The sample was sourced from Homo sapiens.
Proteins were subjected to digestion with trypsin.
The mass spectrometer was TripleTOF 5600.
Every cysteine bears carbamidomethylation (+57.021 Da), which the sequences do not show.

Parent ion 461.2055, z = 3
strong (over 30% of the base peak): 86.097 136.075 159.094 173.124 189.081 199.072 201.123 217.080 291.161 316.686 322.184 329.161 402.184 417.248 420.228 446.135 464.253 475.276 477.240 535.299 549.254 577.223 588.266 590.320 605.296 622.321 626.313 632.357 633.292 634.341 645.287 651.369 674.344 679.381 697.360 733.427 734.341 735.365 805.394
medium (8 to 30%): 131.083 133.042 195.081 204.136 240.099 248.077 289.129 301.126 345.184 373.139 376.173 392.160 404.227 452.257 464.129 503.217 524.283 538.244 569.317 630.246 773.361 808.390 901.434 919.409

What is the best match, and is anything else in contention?
DTSCLAEQWSGK - 0.99

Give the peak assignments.
imm. L/I: 86.097
imm. C(cam): 133.042
imm. W: 159.094
a2: 189.081
b2-H2O: 199.072
y2: 204.136
b2: 217.080
y3: 291.161
b4-H2O: 446.135
y4: 477.240
b5: 577.223
y5-NH3: 588.266
y5: 605.296
b6-H2O: 630.246
y6: 734.341
y8-NH3: 901.434

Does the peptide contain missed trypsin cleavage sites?
None were missed.

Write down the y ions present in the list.
y2, y3, y4, y5 and y6.